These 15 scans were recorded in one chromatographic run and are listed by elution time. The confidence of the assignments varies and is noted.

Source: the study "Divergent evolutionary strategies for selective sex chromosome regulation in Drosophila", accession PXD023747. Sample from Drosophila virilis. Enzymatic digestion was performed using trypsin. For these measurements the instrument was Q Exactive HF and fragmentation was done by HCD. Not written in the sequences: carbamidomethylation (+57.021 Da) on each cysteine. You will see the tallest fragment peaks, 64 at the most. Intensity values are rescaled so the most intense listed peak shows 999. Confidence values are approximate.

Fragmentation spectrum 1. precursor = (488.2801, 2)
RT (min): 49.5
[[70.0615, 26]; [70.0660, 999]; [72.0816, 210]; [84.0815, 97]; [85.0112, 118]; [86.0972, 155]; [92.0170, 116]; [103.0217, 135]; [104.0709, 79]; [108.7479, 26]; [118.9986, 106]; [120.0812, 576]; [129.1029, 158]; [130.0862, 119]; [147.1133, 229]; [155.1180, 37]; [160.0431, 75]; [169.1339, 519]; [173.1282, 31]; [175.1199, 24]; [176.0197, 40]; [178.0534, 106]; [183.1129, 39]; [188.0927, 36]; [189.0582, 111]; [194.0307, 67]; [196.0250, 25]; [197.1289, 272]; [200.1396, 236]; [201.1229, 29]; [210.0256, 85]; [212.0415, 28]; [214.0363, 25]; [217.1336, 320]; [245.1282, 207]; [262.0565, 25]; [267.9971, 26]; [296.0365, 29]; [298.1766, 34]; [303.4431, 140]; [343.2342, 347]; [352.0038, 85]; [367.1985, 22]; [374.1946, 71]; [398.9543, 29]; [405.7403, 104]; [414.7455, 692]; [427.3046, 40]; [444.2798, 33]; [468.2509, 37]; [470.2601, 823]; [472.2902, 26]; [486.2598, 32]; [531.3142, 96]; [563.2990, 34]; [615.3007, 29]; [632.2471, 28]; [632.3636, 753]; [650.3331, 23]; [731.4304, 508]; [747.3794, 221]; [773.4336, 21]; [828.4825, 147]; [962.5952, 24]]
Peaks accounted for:
  147.11 y1 +K
  343.23 y3 +PV
  444.28 y4 +T
  531.31 y5 +S
  632.36 y6 +T
  731.43 y7 +V
  828.48 y8 +P
  414.75 y8(2+)
  245.13 b2 +FP
  129.10 y1-18
  130.09 y1-17
  405.74 y8-18(2+)
  217.13 a2
  169.13 int. PV-28
  173.13 int. VT-28
  183.11 int. VT-18
  197.13 int. PV
  201.12 int. VT
  298.18 int. PVT
  486.26 int. PVTST
  70.07 Imm-P
  72.08 Imm-V
  84.08 Imm-K-17
  120.08 Imm-F
Best match: FPVTSTPVK
How sure: 99%

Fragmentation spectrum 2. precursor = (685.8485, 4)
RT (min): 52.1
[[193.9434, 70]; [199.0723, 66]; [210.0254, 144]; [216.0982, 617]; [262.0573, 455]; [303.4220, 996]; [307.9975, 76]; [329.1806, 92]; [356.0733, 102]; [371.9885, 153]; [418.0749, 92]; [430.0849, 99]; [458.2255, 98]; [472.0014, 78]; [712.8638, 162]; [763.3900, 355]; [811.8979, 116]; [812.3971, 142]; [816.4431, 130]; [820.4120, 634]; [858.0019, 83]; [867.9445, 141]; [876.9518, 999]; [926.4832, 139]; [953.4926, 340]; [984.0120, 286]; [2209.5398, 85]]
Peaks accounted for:
  816.44 y6
  953.49 y7 +H
  712.86 y11(2+)
  763.39 y12(2+) +T
  820.41 y13(2+) +N
  876.95 y14(2+) +L
  926.48 y15(2+) +V
  216.10 b2 +SQ
  329.18 b3 +L
  458.23 b4 +E
  811.90 y13-17(2+)
  867.94 y14-18(2+)
  199.07 b2-17
  812.40 y13-17(2+) M+1
Best match: SQLESTQNVLNTTQELHQQQKER as its M+1 isotope
How sure: 85%
Alternatives: SQLESTQN[+0.9840]VLNTTQELHQQQKER - 5%

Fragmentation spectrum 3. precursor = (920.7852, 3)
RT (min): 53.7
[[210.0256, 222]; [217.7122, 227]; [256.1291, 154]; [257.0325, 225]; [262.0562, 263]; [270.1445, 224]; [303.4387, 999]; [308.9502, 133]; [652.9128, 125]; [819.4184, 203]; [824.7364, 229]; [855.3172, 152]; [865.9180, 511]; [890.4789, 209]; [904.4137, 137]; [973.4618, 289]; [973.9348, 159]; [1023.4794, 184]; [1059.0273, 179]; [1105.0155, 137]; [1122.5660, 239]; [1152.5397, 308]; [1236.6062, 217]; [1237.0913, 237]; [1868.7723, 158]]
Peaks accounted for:
  890.48 y9
  1122.57 y11 +TM
  865.92 y17(2+)
  973.46 y19(2+) +NT
  1152.54 y23(2+)
  1236.61 y25(2+) +PA
  824.74 y25(3+)
  270.14 b3-18
  256.13 int. PAS
Best match: STVPASTAVNTPSAESHTMATTASNLGR as its M+1 isotope
How sure: 90%

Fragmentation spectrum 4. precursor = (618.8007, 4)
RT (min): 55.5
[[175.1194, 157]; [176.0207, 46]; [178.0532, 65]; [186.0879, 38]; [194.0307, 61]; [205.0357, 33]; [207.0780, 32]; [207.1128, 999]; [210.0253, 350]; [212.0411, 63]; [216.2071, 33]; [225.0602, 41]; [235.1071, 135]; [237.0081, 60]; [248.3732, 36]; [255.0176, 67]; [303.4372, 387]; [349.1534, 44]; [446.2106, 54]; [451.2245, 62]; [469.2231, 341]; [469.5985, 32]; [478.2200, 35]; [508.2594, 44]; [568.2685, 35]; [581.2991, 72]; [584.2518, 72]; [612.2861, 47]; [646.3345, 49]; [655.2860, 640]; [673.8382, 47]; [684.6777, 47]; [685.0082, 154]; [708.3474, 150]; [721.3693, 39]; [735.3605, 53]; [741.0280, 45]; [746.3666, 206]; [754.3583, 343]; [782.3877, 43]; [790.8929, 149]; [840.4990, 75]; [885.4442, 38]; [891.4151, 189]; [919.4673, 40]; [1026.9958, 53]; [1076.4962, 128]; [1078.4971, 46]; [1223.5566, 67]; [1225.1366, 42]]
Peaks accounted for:
  175.12 y1 +R
  469.22 y3 +YM
  584.25 y4 +D
  655.29 y5 +A
  754.36 y6 +V
  891.42 y7 +H
  446.21 y7(2+)
  1076.50 y9 +GQ
  1223.56 y10 +F
  612.29 y10(2+)
  919.47 y15(2+)
  646.33 y16(3+) +V
  684.68 y17(3+) +D
  708.35 y18(3+) +A
  746.37 y19(3+) +N
  235.11 b2 +SF
  349.15 b3 +N
  568.27 b10(2+)
  790.89 b14(2+)
  782.39 b14-17(2+)
  207.11 a2
  186.09 int. NA
  685.01 y17(3+) M+1
Best match: SFNADVHRAHIFGQHVADYMR as its M+1 isotope
How sure: 99%

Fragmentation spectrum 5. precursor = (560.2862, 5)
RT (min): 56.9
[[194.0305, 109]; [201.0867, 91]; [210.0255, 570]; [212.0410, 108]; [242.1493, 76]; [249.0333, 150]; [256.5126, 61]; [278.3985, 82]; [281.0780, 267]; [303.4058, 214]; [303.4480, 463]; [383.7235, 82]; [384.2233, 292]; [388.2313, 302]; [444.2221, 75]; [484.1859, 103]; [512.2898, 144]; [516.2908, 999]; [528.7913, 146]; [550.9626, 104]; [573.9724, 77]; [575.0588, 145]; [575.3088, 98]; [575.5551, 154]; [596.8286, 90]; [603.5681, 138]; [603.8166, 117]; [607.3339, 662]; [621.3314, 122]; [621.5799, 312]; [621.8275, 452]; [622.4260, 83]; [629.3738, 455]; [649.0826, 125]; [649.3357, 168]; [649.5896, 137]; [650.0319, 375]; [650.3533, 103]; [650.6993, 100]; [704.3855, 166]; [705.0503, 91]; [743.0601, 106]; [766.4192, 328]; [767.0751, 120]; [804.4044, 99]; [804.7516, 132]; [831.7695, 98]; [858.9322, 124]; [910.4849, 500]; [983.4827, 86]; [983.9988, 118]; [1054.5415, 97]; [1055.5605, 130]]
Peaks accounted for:
  388.23 y3 +VNR
  516.29 y4 +Q
  629.37 y5 +I
  383.72 y6(2+) +H
  512.29 y13(3+)
  910.48 y16(2+) +GLD
  607.33 y16(3+)
  650.03 y17(3+) +K
  704.39 y18(3+) +Y
  384.22 y6(2+) M+1
Best match: NAEANADYKGLDADRLVVDHIQVNR as its M+1 isotope
How sure: 70%
Alternatives: N[+0.9840]AEANADYKGLDADRLVVDHIQVNR - 10%; NAEAN[+0.9840]ADYKGLDADRLVVDHIQVNR - 10%

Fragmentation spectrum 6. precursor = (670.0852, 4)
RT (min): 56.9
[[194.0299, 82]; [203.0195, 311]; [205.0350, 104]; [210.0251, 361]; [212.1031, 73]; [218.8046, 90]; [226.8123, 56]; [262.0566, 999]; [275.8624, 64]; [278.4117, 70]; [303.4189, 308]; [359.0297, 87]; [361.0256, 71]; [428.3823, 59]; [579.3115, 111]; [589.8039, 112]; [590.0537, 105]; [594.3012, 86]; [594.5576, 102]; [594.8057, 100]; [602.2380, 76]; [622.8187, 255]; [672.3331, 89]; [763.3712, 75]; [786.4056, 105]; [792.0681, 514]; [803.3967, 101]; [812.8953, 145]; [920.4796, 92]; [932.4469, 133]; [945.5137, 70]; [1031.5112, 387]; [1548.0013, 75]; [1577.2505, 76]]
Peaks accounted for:
  579.31 y5
  803.40 y7 +SH
  932.45 y8 +E
  1031.51 y9 +V
  763.37 y13(2+)
  812.90 y14(2+) +V
  792.07 y21(3+)
  594.30 y21(4+)
  594.56 y21(4+) M+1
  594.81 y21(4+) M+2
Best match: SSQPPNVQTIVEEHVVESHTTTTR as its M+1 isotope
How sure: 60%
Alternatives: SSQPPN[+0.9840]VQTIVEEHVVESHTTTTR - 20%; SSQ[+0.9840]PPNVQTIVEEHVVESHTTTTR - 5%; SSQPPNVQ[+0.9840]TIVEEHVVESHTTTTR - 5%

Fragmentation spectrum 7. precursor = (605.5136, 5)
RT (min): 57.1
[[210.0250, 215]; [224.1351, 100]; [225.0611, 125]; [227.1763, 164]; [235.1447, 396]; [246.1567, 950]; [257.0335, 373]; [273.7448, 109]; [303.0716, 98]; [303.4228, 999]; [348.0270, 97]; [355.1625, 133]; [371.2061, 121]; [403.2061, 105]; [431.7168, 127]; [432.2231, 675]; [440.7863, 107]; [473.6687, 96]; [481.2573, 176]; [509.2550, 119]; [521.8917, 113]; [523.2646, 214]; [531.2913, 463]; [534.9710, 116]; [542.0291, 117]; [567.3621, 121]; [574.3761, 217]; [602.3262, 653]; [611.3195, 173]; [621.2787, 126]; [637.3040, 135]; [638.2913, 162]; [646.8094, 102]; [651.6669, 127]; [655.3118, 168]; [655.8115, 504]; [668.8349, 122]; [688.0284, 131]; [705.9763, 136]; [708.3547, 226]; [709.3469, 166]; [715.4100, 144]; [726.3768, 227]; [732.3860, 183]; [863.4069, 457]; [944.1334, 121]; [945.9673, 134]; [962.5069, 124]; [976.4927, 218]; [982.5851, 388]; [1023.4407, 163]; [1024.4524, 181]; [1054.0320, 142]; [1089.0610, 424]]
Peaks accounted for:
  246.16 y2 +AR
  432.22 y4 +AD
  531.29 y5 +V
  602.33 y6 +A
  715.41 y7 +I
  227.18 b2 +IL
  1089.06 b21(2+)
  726.38 b21(3+)
Best match: ILASEAERQEHINKASGEAAAMIAVADAR as its M+1 isotope
How sure: 80%
Alternatives: ILASEAERQEHIN[+0.9840]KASGEAAAMIAVADAR - 5%

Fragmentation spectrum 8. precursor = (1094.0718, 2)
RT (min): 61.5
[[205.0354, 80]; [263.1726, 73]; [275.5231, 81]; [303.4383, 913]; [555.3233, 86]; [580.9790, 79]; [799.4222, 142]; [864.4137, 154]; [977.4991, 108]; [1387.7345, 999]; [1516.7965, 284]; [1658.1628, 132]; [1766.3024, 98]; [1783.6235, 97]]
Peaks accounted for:
  864.41 y9
  977.50 y10 +L
  1387.73 y14
  799.42 b7
Best match: LKAEDLEPIAELSGSSNLGSR as its M+1 isotope
How sure: 60%
Alternatives: anything else - 40%

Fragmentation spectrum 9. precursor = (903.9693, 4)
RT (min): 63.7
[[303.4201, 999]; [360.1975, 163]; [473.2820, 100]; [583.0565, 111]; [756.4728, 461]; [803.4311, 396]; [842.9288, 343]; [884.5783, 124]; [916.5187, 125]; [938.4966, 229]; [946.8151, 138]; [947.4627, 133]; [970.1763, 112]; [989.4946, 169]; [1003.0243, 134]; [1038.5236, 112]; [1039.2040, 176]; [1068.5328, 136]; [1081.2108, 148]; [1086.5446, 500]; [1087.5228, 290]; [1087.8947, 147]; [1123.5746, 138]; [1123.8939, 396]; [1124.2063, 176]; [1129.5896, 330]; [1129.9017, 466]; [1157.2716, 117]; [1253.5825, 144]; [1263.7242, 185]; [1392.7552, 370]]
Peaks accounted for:
  360.20 y3 +QGR
  473.28 y4 +I
  756.47 y7 +GIL
  884.58 y8 +K
  1392.76 y12
  803.43 y14(2+) +NV
  938.50 y17(2+) +GNV
  1003.02 y18(2+) +E
  946.82 y25(3+)
  989.49 y26(3+) +Q
  1038.52 y27(3+) +F
  1086.54 y29(3+) +GS
Best match: LLQGSFQASRENYLEGNVNVESYEKGILIQGR as its M+1 isotope
How sure: 85%
Alternatives: anything else - 15%

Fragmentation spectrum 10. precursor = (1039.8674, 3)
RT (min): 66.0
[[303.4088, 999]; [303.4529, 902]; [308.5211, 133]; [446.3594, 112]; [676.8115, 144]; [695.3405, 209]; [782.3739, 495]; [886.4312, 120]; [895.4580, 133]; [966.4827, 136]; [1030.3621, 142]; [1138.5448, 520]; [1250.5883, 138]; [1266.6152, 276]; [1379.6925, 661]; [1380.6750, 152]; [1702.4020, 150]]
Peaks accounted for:
  695.34 y7
  782.37 y8 +S
  895.46 y9 +L
  966.48 y10 +A
  1138.54 y12 +GD
  1266.62 y13 +Q
  1379.69 y14 +L
Best match: SQQQQAALSAGLQNAQILQGDALSAGGYATR as its M+1 isotope
How sure: 55%
Alternatives: anything else - 45%

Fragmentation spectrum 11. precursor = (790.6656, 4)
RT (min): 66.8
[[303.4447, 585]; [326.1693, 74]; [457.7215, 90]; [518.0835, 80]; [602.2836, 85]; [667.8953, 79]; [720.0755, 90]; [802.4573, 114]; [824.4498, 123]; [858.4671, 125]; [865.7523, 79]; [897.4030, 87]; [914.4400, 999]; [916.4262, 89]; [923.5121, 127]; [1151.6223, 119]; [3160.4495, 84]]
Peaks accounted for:
  602.28 y5
  914.44 y8 +PNT
  457.72 y8(2+)
  824.45 b8
  923.51 b9 +V
  1151.62 b11 +ID
  897.40 y8-17
  326.17 int. VEP
Best match: KVEPAAVEVIDLVNEPEVAAAVPNTPNSER as its M+2 isotope
How sure: 50%
Alternatives: KVEPAAVEVIDLVN[+0.9840]EPEVAAAVPNTPNSER as its M+1 isotope - 10%; anything else - 40%

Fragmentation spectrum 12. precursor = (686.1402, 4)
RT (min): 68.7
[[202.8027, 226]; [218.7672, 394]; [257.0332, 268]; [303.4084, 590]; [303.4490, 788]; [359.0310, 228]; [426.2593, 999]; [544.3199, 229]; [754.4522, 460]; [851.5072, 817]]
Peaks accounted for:
  544.32 y4
  754.45 y6 +PL
  851.51 y7 +P
  426.26 y7(2+)
Best match: LTIDLNYLNWKPHAPLPPLQRLQ as its M+1 isotope
How sure: 60%
Alternatives: anything else - 40%

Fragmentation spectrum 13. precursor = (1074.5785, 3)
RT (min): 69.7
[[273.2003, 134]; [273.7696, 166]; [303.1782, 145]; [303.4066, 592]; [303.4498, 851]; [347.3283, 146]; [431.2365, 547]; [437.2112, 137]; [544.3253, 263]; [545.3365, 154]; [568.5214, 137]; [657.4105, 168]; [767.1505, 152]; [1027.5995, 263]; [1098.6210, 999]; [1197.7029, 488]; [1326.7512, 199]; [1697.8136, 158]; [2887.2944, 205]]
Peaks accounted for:
  303.18 y2 +QR
  431.24 y3 +Q
  544.33 y4 +L
  657.41 y5 +L
  1027.60 y8 +QEL
  1098.62 y9 +A
  1197.70 y10 +V
Best match: LLQQQQQRPSTQSELEQVAQELLLQQR as its M+2 isotope
How sure: 80%
Alternatives: LLQQQQQRPSTQSELEQ[+0.9840]VAQELLLQQR as its M+1 isotope - 5%; anything else - 15%

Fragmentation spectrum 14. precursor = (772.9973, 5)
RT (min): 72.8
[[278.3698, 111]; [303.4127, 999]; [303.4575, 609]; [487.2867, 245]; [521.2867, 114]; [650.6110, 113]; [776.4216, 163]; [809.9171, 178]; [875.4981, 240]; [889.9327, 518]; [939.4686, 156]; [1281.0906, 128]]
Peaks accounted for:
  487.29 y4
  875.50 y7 +PYK
  809.92 y13(2+)
  889.93 y14(2+) +C
  939.47 y15(2+) +V
  776.42 b14(2+)
Best match: IQELNSGIGELRQLLSCAVCCQLLNDPYKPKDK as its M+1 isotope
How sure: 60%
Alternatives: anything else - 40%

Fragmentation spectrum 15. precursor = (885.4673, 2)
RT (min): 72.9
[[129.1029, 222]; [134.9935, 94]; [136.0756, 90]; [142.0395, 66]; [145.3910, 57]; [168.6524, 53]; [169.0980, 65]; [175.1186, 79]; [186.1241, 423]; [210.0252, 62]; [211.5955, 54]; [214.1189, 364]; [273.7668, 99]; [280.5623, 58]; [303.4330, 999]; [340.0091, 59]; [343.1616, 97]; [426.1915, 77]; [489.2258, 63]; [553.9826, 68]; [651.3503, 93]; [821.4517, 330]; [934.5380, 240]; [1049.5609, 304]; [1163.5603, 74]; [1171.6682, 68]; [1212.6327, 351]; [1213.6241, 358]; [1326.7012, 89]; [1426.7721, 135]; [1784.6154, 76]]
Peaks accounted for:
  175.12 y1 +R
  651.35 y5
  821.45 y7 +GI
  934.54 y8 +L
  1049.56 y9 +D
  1212.63 y10 +Y
  1426.77 y12 +TL
  214.12 b2 +NV
  343.16 b3 +E
  426.19 b4-18
  186.12 a2
  136.08 Imm-Y
Best match: NVETLYDLGISEFIR as its M+1 isotope
How sure: 99%